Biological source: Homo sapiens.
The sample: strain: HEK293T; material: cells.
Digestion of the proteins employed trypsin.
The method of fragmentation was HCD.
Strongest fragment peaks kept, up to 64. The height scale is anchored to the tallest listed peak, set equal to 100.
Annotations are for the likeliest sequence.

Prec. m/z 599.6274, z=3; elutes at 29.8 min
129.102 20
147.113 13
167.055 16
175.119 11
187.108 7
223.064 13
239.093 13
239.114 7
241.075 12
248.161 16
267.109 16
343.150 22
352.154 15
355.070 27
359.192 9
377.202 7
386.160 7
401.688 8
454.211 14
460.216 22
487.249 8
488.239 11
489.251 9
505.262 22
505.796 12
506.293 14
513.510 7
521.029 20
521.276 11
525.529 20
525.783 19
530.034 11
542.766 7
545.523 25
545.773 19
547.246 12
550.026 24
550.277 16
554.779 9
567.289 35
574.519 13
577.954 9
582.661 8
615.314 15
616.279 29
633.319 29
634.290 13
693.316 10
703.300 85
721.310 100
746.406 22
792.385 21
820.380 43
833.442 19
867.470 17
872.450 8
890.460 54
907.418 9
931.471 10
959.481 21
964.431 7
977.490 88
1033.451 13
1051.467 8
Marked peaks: 147.113: y1+; 248.161: y2+; 377.202: y3+; 505.262: y4+; 633.319: y5+; 746.406: y6+; 833.442: y7+; 890.460: y8+; 977.490: y9+; 489.251: y9++; 460.216: b4+; 547.246: b5+; 721.310: b7+; 820.380: b8+; 907.418: b9+; 454.211: b9++; 964.431: b10+; 1051.467: b11+; 129.102: y1-H2O+; 359.192: y3-H2O+; 487.249: y4-H2O+; 488.239: y4-NH3+; 615.314: y5-H2O+; 872.450: y8-H2O+; 959.481: y9-H2O+; 703.300: b7-H2O+; 352.154: b7-H2O++; 401.688: b8-H2O++; 1033.451: b11-H2O+; 693.316: a7+; 792.385: a8+; 187.108: int SV
Top candidate: RSTDSSSVSGSLQQETK, probability 99%
Chemical formula: C70H121N23O32 | Mass error: +3.1 ppm | Intensity explained: 60% | Backbone bonds with an ion: 12 of 16 | Source protein: Caspase activity and apoptosis inhibitor 1 (CAAP1, Q9H8G2) | Position in protein: 88-104 | Taxon: Homo sapiens | Neutral mass: 1795.860 Da | Residues whose order the peaks leave open: R1-D4